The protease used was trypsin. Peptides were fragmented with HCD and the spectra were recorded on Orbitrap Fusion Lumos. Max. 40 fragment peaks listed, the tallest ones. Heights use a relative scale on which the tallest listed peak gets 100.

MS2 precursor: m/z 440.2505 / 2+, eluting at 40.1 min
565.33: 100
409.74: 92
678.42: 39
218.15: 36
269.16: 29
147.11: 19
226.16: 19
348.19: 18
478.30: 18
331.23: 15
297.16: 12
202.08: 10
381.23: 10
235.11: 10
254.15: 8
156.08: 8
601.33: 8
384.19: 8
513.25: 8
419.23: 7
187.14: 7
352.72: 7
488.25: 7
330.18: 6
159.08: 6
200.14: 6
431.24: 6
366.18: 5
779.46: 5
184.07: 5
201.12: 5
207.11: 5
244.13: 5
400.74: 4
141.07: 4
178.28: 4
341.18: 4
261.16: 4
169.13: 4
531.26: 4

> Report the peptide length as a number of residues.
8 residues.

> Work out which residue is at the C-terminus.
It is lysine (K).

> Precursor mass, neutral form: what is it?
It is 878.486 Da, since (m/z − 1.00728) × 2 gives that value.

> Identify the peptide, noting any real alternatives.
[+43.0058]-GTLSFIAK
Confidence: 90%

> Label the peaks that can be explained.
mz,ion
565.33,y5
678.42,y6
218.15,y2
147.11,y1
348.19,int(LSF)
478.30,y4
331.23,y3
297.16,b3-H2O
202.08,b2
381.23,y7-H2O 2+
235.11,int(SF)
384.19,b4-H2O
419.23,int(SFIA)
330.18,int(LSF-H2O)
200.14,y2-H2O
431.24,p-H2O 2+
779.46,y7
184.07,b2-H2O
201.12,y2-NH3
207.11,int(SF-CO)
261.16,int(FI)
531.26,b5-H2O

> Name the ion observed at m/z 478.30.
The peak at m/z 478.30 is assigned to y4, which represents the last 4 residues (FIAK), charge 1+.

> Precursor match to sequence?
A theoretical m/z of 440.2504 puts the error at +0.3 ppm.

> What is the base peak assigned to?
m/z 565.33: y5, the last 5 residues (SFIAK), charge 1+.

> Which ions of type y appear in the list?
y1, y2, y3, y4, y5, y6 and y7.